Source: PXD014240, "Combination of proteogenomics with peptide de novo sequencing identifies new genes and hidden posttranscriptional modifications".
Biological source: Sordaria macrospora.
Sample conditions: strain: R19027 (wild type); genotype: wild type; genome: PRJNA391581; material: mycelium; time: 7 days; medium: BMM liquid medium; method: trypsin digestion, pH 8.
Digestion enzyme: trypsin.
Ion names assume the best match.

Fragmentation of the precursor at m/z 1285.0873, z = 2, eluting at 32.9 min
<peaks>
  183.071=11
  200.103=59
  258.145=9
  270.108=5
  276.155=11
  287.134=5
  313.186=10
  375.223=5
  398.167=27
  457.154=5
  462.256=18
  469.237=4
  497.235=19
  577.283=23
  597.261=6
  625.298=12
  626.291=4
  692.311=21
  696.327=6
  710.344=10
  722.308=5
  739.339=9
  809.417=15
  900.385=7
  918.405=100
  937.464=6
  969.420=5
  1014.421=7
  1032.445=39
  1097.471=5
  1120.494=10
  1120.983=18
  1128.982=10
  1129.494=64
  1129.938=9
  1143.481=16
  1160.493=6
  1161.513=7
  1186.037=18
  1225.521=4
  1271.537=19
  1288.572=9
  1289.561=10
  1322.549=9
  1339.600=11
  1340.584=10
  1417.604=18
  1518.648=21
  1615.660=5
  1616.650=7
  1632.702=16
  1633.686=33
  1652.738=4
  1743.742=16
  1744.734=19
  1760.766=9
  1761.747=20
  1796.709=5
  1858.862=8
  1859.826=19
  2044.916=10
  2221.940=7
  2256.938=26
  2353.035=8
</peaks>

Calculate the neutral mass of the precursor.
It comes to 2568.160 Da, via (m/z − 1.00728) × 2.

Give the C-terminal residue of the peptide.
K, that is, lysine.

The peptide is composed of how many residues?
The peptide has 23 residues.

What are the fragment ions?
mz,ion
200.103,b2
258.145,y2-H2O
270.108,int. PDG
276.155,y2
313.186,b3
375.223,y3
398.167,int. PDGQ
457.154,int. PEDD
462.256,y4
497.235,int. PDGQV
577.283,y5
692.311,y6
710.344,b7
809.417,b8
900.385,y8-H2O
918.405,y8
937.464,b9
1014.421,y9-H2O
1032.445,y9
1120.494,y20-NH3++
1128.982,y20++
1143.481,y10-NH3
1160.493,y10
1271.537,y11-NH3
1288.572,y11
1417.604,y12
1518.648,y13
1615.660,y14-NH3
1616.650,y14-NH3 iso1
1632.702,y14
1743.742,y15-NH3
1744.734,y15-NH3 iso1
1760.766,y15
1859.826,y16
2044.916,y18
2353.035,y21-NH3

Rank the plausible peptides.
AQIPDGQVQNTEQQNPEDDSVEK
Chance of being right: 99%
Lower-ranked matches: -